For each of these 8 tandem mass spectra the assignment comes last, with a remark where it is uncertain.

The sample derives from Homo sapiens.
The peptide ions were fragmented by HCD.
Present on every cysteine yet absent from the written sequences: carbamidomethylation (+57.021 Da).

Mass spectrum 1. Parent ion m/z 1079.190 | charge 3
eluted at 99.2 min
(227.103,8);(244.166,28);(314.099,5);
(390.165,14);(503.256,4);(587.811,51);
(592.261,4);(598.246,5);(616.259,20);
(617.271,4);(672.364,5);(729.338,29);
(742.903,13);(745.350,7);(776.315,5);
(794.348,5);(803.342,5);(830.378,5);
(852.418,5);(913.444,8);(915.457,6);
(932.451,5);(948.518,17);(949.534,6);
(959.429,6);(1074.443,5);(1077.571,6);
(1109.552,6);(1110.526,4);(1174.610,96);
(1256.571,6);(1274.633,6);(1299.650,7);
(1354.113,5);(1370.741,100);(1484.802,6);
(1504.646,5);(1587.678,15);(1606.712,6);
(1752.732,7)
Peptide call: SSDPTGALTEDSIDDTFLPVPEYINQSVPK (0.90)
Residues whose order the peaks leave open: S1-A7, S12-D15, T16-F17, P19-V20, Y23-I24, N25-V28, P29-K30
Fragment annotation: 244.166 (y2), 672.364 (y6), 948.518 (y8), 1077.571 (y9), 1174.610 (y10), 587.811 (y10++), 1370.741 (y12), 616.259 (b7), 729.338 (b8), 830.378 (b9), 959.429 (b10), 1074.443 (b11), 1504.646 (b15), 1752.732 (b17), 915.457 (y16-NH3++), 598.246 (b7-H2O), 1256.571 (b13-H2O), 1587.678 (b16-H2O), 227.103 (PE internal), 390.165 (PEY internal), 745.350 (PEYINQ internal)

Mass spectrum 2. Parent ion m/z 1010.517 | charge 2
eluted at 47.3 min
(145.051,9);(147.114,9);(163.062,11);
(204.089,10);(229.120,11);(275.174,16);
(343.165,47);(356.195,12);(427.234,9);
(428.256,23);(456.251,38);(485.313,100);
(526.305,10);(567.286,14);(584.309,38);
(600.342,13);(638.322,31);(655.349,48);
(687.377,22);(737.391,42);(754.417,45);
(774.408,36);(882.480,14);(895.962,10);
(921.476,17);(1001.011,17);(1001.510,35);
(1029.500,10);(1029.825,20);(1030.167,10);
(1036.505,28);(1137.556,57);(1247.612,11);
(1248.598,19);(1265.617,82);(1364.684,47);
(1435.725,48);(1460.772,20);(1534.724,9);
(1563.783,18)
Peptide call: VENLQAVQTDFSSDPLQK isolated at M+1 (0.90)
Residues whose order the peaks leave open: V1-E2, P15-L16
Fragment annotation: 147.114 (y1), 275.174 (y2), 485.313 (y4), 600.342 (y5), 687.377 (y6), 774.408 (y7), 921.476 (y8), 1036.505 (y9), 1137.556 (y10), 1265.617 (y11), 1364.684 (y12), 1435.725 (y13), 1563.783 (y14), 895.962 (y16++), 229.120 (b2), 343.165 (b3), 456.251 (b4), 584.309 (b5), 655.349 (b6), 754.417 (b7), 882.480 (b8), 1534.724 (b14), 1247.612 (y11-H2O), 1248.598 (y11-NH3), 567.286 (b5-NH3), 638.322 (b6-NH3), 737.391 (b7-NH3), 428.256 (a4), 1001.011 (p-H2O++), 1001.510 (p-NH3++), 356.195 (NLQ internal), 427.234 (NLQA internal)

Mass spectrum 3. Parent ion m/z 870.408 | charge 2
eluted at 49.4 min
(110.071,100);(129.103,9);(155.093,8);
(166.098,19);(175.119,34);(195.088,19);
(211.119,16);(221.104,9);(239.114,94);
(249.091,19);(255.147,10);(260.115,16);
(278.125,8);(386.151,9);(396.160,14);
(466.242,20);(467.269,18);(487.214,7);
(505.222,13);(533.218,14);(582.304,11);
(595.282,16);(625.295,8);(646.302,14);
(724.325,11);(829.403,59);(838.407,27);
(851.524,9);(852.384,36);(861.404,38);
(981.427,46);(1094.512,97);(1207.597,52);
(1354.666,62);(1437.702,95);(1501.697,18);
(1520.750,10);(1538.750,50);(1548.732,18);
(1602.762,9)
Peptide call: HTM[Oxidation]FILEQEEYQR (0.99)
Residues whose order the peaks leave open: Y11-Q12
Fragment annotation: 175.119 (y1), 466.242 (y3), 595.282 (y4), 724.325 (y5), 852.384 (y6), 981.427 (y7), 1094.512 (y8), 1207.597 (y9), 1354.666 (y10), 1501.697 (y11), 1602.762 (y12), 239.114 (b2), 386.151 (b3), 533.218 (b4), 646.302 (b5), 1437.702 (y11-CH4SO), 1538.750 (y12-CH4SO), 221.104 (b2-H2O), 582.304 (b5-CH4SO), 211.119 (a2), 505.222 (a4), 838.407 (p-CH4SO++), 861.404 (p-H2O++), 249.091 (TM[Oxidation] internal), 396.160 (TM[Oxidation]F internal), 110.071 (imm(H))

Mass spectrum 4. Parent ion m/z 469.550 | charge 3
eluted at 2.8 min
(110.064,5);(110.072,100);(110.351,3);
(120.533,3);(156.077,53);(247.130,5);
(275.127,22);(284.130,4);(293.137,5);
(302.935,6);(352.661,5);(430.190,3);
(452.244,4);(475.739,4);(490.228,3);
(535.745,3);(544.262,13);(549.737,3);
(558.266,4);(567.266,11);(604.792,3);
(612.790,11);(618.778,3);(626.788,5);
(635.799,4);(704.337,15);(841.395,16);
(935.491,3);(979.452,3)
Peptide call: GHRSQHHHHHH (0.90)
Residues whose order the peaks leave open: G1-H6
Fragment annotation: 156.077 (y1), 293.137 (y2), 284.130 (y4++), 352.661 (y5++), 275.127 (b5-NH3++), 110.072 (imm(H))

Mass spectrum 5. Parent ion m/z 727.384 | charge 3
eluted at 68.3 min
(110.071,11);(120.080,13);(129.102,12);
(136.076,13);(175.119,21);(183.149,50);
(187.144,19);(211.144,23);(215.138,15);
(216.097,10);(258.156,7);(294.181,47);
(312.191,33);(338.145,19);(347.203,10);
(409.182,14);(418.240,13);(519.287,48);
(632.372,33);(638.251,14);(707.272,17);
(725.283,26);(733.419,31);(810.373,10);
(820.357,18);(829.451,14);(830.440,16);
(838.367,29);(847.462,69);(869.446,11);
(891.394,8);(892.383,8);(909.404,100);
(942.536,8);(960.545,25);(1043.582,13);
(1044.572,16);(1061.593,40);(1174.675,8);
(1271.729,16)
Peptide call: AEHANDSLAPITLNTITAATR (0.99)
Residues whose order the peaks leave open: A1-H3, A19-T20
Fragment annotation: 175.119 (y1), 347.203 (y3), 418.240 (y4), 519.287 (y5), 632.372 (y6), 733.419 (y7), 847.462 (y8), 960.545 (y9), 1061.593 (y10), 1174.675 (y11), 1271.729 (y12), 829.451 (y16++), 338.145 (b3), 409.182 (b4), 638.251 (b6), 725.283 (b7), 838.367 (b8), 909.404 (b9), 258.156 (y2-H2O), 830.440 (y8-NH3), 942.536 (y9-H2O), 1043.582 (y10-H2O), 1044.572 (y10-NH3), 707.272 (b7-H2O), 820.357 (b8-H2O), 891.394 (b9-H2O), 892.383 (b9-NH3), 810.373 (a8), 183.149 (PI-CO internal), 187.144 (IT-CO internal), 211.144 (PI internal), 215.138 (IT internal), 216.097 (NT internal), 294.181 (PIT-H2O internal), 312.191 (PIT internal), 110.071 (imm(H))

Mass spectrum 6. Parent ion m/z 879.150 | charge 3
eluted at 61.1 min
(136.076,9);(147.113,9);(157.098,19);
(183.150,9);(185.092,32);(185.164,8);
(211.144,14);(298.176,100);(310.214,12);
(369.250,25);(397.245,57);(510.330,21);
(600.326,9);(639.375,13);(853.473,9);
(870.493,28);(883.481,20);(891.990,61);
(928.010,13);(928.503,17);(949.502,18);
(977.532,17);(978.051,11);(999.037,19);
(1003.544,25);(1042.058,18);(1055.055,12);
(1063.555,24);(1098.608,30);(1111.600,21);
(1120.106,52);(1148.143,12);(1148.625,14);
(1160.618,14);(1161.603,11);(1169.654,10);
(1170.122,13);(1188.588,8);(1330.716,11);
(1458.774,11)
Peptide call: SPLVLEVDPNIQAVRTQ[Deamidated]EKEQIK (0.35) or SPLVLEVDPNIQAVRTQEKEQ[Deamidated]IK (0.30) or SPLVLEVDPNIQ[Deamidated]AVRTQEKEQIK (0.20) or SPLVLEVDPN[Deamidated]IQAVRTQEKEQIK (0.15)
Same sequence; the site is what is uncertain.
Fragment annotation (best match): 147.113 (y1), 1160.618 (y9), 1330.716 (y11), 1458.774 (y12), 891.990 (y15++), 949.502 (y16++), 999.037 (y17++), 1063.555 (y18++), 1120.106 (y19++), 1169.654 (y20++), 185.092 (b2), 298.176 (b3), 397.245 (b4), 510.330 (b5), 639.375 (b6), 853.473 (b8), 883.481 (y15-NH3++), 1055.055 (y18-NH3++), 1111.600 (y19-NH3++), 157.098 (a2), 369.250 (a4), 183.150 (PL-CO internal), 211.144 (PL internal), 310.214 (PLV internal)

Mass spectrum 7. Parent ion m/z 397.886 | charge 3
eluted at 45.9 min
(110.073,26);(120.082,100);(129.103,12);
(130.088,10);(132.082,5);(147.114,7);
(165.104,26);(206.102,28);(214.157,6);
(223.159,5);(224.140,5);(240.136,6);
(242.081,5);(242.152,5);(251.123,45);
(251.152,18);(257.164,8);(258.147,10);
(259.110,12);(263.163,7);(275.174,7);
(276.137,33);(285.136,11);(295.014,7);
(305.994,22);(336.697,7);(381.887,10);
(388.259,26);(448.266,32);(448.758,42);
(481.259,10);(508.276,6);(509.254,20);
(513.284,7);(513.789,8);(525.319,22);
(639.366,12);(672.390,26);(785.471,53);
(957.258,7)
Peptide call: MFQLFHLQK (0.99)
Residues whose order the peaks leave open: M1-Q3
Fragment annotation: 147.114 (y1), 275.174 (y2), 388.259 (y3), 525.319 (y4), 263.163 (y4++), 672.390 (y5), 336.697 (y5++), 785.471 (y6), 129.103 (y1-H2O), 130.088 (y1-NH3), 257.164 (y2-H2O), 258.147 (y2-NH3), 448.758 (y7-NH3++), 251.123 (a2), 214.157 (QL-CO internal), 223.159 (HL-CO internal), 242.152 (QL internal), 251.152 (HL internal), 276.137 (FQ internal), 285.136 (FH internal), 110.073 (imm(H)), 120.082 (imm(F))

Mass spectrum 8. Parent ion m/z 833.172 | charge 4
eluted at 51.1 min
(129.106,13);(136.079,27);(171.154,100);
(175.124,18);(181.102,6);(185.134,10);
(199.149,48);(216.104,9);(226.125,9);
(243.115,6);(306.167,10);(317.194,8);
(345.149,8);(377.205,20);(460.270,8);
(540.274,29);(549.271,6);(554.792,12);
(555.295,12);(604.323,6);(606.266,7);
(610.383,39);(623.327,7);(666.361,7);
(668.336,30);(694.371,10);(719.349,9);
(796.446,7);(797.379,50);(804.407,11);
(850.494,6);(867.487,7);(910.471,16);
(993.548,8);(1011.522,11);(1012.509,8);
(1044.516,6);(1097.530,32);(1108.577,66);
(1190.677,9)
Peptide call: [Acetyl]-QKELESIQQKFDPIMMNESTLRTVEHR (0.60)
Fragment annotation: 623.327 (y5-H2O), 993.548 (y8-H2O), 1108.577 (b9-H2O), 554.792 (b9-H2O++), 555.295 (b9-H2O++ 13C)